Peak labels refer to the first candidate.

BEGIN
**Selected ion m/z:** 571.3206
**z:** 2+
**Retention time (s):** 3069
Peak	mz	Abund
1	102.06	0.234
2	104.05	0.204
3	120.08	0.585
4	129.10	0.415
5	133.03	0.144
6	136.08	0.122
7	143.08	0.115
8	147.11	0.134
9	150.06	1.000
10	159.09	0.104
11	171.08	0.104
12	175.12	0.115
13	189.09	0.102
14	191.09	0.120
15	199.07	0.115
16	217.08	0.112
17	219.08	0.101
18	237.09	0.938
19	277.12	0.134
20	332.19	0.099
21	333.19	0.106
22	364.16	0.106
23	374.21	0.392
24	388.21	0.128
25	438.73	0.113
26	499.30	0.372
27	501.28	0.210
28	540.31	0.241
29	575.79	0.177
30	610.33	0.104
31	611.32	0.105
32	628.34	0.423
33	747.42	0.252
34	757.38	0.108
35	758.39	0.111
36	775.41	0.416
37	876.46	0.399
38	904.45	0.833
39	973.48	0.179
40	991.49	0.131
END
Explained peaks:
ion	m/z
y1	147.11
y2	333.19
y4	501.28
y1-H2O	129.10
immonium E	102.06
immonium W	159.09
ID: KAAALGEPAWK
Probability correct: 0.90
Lower-ranked matches: none
Calculated monoisotopic mass: 1140.6291 Da
Precursor error: -2.2 ppm
Backbone bonds with an ion: 3 of 10
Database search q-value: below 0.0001
Measured neutral mass: 1140.627 Da
Probably co-isolated: KRVDEFESM (2+, m/z 570.77): y1 150.06, y2 237.09, b4 499.30, b5 628.34, b6 775.41, b7 904.45, b8 991.49

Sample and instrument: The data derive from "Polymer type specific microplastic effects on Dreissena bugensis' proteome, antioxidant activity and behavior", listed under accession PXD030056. The sample derives from Dreissena rostriformis bugensis. Sample details: material: digestive gland. The digest was prepared with trypsin. Spectra from Q Exactive HF-X.